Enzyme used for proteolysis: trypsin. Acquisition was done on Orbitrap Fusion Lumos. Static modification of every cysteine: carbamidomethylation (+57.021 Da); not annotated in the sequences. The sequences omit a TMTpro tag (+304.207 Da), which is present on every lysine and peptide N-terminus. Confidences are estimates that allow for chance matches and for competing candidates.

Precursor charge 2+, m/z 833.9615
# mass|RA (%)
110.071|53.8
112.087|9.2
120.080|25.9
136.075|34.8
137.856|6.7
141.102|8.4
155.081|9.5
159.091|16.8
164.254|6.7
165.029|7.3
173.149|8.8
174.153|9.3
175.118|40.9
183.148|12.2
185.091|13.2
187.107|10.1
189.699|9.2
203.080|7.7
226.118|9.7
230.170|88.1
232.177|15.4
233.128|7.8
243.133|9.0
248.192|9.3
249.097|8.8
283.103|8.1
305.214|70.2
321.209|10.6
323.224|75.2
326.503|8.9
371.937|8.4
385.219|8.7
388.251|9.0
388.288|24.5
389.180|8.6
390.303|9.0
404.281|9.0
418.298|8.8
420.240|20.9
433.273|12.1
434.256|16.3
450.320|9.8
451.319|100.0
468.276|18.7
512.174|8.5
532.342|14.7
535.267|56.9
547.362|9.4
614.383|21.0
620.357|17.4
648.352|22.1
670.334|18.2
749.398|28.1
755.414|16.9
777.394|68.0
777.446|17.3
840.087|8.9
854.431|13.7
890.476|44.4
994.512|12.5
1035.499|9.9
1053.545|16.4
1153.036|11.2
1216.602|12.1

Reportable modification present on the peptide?
Nope.

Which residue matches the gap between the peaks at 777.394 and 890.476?
A difference of 113.082 is observed; it matches leucine or isoleucine (L/I), residue mass 113.084.

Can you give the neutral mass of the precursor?
M = (m/z − 1.00728) × 2 = 1665.908 Da.

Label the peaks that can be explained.
451.319 y1 +K, 614.383 y2 +Y, 777.446 y3 +Y, 420.240 b1 +D, 535.267 b2 +D, 648.352 b3 +L, 777.394 b4 +E, 890.476 b5 +L, 1053.545 b6 +Y, 1216.602 b7 +Y, 620.357 a3, 749.398 a4, 136.075 immonium Y, 305.214 intact tag

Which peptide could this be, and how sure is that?
1) DDLELYYK: 0.99

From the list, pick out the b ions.
b1, b2, b3, b4, b5, b6 and b7.

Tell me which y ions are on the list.
y1, y2 and y3.

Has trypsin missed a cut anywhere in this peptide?
There are none.